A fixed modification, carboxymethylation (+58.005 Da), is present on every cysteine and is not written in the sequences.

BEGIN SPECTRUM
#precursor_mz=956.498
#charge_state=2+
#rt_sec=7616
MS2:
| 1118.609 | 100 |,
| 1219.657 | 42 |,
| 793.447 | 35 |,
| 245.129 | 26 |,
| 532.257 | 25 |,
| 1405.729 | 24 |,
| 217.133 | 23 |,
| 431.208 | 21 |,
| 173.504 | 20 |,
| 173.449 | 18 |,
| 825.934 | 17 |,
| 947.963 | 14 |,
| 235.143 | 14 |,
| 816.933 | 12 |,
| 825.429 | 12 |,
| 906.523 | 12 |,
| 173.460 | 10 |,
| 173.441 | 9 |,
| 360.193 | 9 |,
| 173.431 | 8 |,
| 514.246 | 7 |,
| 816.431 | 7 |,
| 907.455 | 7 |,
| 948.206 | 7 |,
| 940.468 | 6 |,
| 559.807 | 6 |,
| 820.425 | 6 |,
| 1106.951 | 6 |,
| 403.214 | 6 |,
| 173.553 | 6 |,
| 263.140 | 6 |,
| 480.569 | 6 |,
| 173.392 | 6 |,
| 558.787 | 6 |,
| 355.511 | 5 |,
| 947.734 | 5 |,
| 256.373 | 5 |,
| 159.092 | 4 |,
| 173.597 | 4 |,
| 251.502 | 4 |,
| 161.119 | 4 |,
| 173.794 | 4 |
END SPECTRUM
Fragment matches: y7 = 793.447, y8 = 906.523, y10 = 1118.609, y10(2+) = 559.807, y11 = 1219.657, y12 = 1405.729, y14(2+) = 825.429, b2 = 263.140, b3 = 360.193, y14-H2O(2+) = 816.431, y14-NH3(2+) = 816.933, b2-H2O = 245.129, a2 = 235.143, internal-PFW = 431.208, internal-PFWT = 532.257, imm. W = 159.092, y14(2+) 13C = 825.934
Potential peptides: {"VYPFWTPDIPLSSYVK": "good, 90%"}
Mods: none
Chemical formula: C95H134N18O24
Calculated mass: 1910.9818 Da
Bonds covered: 7 of 15
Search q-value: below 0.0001
Order not shown by the fragments: V1-Y2, P7-D8, P10-K16

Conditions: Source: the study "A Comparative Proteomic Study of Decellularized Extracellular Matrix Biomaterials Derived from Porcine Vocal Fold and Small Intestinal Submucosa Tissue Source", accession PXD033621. Species of origin: Sus scrofa. Experimental condition: material: vocal fold; treatment: native (not decellularized). The proteins underwent trypsin digestion. The instrument in this experiment was Orbitrap Fusion.